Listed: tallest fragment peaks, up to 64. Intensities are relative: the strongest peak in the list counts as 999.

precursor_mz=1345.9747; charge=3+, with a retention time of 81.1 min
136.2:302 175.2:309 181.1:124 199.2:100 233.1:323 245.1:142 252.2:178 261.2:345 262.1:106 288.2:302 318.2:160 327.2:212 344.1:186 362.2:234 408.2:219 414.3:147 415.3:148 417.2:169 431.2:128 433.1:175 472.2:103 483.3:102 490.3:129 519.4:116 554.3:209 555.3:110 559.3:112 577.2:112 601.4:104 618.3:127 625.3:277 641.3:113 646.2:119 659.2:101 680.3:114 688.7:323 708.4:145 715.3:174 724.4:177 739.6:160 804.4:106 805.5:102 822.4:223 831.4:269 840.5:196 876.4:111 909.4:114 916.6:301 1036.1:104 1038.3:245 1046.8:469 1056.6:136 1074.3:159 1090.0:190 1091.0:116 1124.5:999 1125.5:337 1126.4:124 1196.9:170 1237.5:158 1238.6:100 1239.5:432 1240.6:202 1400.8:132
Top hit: YPTAGSSSASEAQPFYVNSPYGITLAHN(+0.98)GNLTNAHELR
Posterior probability: 0.90
Competing matches: YPTAGSSSASEAQPFYVNSPYGITLAHNGN(+0.98)LTNAHELR (prob. 0.05)
The site of the modification is ambiguous.
Chemical formula: C177H263N49O60; Calculated monoisotopic mass: 4034.9035 Da; Intensity explained: 69%; Bonds covered: 25 of 37; Measured neutral mass: 4034.902 Da
Peak assignments (first sequence): 136.2 (imm. Y), 175.2 (y1), 233.1 (a2), 261.2 (b2), 288.2 (y2), 344.1 (b3-H2O), 362.2 (b3), 415.3 (b4-H2O), 417.2 (y3), 433.1 (b4), 472.2 (b5-H2O), 490.3 (b5), 554.3 (y4), 559.3 (b6-H2O), 577.2 (b6), 625.3 (y5), 646.2 (b7-H2O), 688.7 (y12 2+), 724.4 (y13 2+), 739.6 (y6), 804.4 (b9-H2O), 822.4 (b9), 831.4 (y15 2+), 840.5 (y7), 909.4 (b10), 916.6 (y17 2+), 1038.3 (b11), 1046.8 (y19 2+), 1090.0 (y20 2+), 1124.5 (y10), 1125.5 (y10 M+1), 1196.9 (y22 2+), 1237.5 (b13), 1239.5 (y11), 1240.6 (y11 M+1)

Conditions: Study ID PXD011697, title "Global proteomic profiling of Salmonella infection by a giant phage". The sample comes from Salmonella phage SPN3US. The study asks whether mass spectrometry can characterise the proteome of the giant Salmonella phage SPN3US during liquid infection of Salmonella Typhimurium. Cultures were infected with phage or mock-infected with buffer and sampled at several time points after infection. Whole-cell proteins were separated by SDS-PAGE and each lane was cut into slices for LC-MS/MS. Sample conditions: material: cells; medium: M9CA medium with glucose. Digest: trypsin. MS instrument: Orbitrap Fusion Lumos. Fragment m/z values are accurate only to about 0.5.